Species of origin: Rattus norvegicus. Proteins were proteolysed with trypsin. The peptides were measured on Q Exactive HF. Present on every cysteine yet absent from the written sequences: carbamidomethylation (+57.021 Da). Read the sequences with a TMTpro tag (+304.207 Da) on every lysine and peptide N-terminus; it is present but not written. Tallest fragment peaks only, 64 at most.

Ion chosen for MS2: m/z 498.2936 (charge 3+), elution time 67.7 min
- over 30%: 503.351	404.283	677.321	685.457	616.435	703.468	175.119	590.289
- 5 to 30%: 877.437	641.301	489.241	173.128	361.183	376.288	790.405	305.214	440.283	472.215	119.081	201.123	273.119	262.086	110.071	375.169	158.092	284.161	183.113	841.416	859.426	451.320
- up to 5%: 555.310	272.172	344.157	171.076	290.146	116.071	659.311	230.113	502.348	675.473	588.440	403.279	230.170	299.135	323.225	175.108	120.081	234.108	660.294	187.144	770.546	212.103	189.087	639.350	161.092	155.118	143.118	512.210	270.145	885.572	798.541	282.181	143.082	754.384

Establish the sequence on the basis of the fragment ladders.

The neutral mass of the precursor (m/z 498.2936, 3+) is 1491.859 Da.

Reading the y ions from the C-terminus, with water plus a proton (19.018) as the start:
y1 175.119: +156.101 = R
y2 290.146: +115.027 = D
y3 361.183: +71.037 = A
y4 489.241: +128.058 = Q
y5 590.289: +101.048 = T
y6 677.321: +87.032 = S
y7 790.405: +113.084 = L/I
y8 877.437: +87.032 = S
Between the last y ion and the whole peptide (MH+): 615.43 = a gap, left open

b ions read from the N-terminal end; the starting point is a proton (1.007):
b1 404.283: +403.276 = V with the terminal +304.21
b2 503.351: +99.068 = V
b3 616.435: +113.084 = L/I
b4 703.468: +87.033 = S

The peptide in the match is VVLSLSTQADR, at 1491.858 Da by calculation. Caveat: nothing in these steps tells L from I.

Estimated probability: 0.99
Fragment ions:
175.119 → y1
290.146 → y2
361.183 → y3
489.241 → y4
590.289 → y5
677.321 → y6
790.405 → y7
877.437 → y8
404.283 → b1
503.351 → b2
616.435 → b3
703.468 → b4
158.092 → y1-NH3
273.119 → y2-NH3
344.157 → y3-NH3
472.215 → y4-NH3
659.311 → y6-H2O
660.294 → y6-NH3
859.426 → y8-H2O
685.457 → b4-H2O
798.541 → b5-H2O
885.572 → b6-H2O
376.288 → a1
588.440 → a3
675.473 → a4
161.092 → internal ST-CO
171.076 → internal ST-H2O
173.128 → internal LS-CO
183.113 → internal LS-H2O
189.087 → internal ST
201.123 → internal LS
212.103 → internal TQ-H2O
230.113 → internal TQ
305.214 → tag ion